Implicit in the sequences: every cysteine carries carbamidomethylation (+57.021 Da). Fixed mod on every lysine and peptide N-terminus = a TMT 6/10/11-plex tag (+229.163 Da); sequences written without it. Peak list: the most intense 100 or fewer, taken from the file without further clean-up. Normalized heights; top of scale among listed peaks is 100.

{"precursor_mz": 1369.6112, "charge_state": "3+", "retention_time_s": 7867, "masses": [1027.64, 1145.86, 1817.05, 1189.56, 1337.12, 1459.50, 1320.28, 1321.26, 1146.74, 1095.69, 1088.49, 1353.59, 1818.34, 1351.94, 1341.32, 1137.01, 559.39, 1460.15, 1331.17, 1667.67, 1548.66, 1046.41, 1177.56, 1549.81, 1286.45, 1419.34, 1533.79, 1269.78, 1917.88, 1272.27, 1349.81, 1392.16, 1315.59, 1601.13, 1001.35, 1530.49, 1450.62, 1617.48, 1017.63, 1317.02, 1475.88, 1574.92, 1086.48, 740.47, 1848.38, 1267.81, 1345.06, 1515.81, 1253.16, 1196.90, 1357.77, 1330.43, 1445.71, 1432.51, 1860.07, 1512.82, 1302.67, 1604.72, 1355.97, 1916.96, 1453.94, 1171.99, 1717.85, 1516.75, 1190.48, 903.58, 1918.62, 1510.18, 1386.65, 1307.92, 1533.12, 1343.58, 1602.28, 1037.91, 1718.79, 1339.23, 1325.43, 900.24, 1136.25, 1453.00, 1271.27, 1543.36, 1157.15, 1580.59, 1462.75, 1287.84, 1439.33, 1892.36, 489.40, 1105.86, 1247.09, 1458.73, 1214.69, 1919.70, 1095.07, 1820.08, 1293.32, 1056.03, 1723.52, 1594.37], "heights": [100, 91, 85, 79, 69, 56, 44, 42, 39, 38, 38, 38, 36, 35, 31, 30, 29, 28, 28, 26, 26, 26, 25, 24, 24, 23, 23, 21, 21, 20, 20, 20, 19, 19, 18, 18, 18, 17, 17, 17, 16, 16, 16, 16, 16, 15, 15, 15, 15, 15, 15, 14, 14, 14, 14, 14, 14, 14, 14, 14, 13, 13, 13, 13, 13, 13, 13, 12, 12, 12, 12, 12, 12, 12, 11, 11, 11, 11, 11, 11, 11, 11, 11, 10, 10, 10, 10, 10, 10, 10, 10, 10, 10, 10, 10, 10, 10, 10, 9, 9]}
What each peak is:
y5	559.39
y14	1548.66
y17++	903.58
y21++	1095.69
y22++	1145.86
y25++	1267.81
y26++	1325.43
y29++	1459.50
y30++	1510.18
b3	489.40
b9	1017.63
b10	1088.49
b11	1189.56
b13	1357.77
b14	1458.73
b17	1717.85
b18	1817.05
b28++	1419.34
y22-H2O++	1137.01
b25-H2O++	1214.69
b26-H2O++	1271.27
y6 or b6-H2O	740.47
y14-H3PO4 or y29-H2O++	1450.62
b19 or b39-H3PO4++	1917.88
p-H3PO4+++	1337.12
b11 isotope	1190.48
y14 isotope	1549.81
b17 isotope	1718.79
Possible peptides: {"SATPATDGSATPATDGSVTPATDGSIT[+79.9663]PATDGSVT[+79.9663]PATDR": "20%", "SATPATDGSATPATDGSVTPAT[+79.9663]DGSIT[+79.9663]PATDGSVTPATDR": "15%", "SATPATDGSATPATDGSVTPATDGS[+79.9663]IT[+79.9663]PATDGSVTPATDR": "10%", "SATPATDGSATPATDGSVTPATDGSIT[+79.9663]PATDGS[+79.9663]VTPATDR": "10%"}

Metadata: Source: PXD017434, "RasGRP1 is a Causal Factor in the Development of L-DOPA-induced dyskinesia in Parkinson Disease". The sample is from Mus musculus. Sample conditions: material: striatum; treatment: L-DOPA; extract: phosphopeptide enrichment (Fe-NTA). Peptides were generated by digestion with trypsin. Acquisition details: instrument Orbitrap Fusion, fragmentation CID. Fragment tolerance: 0.5 m/z.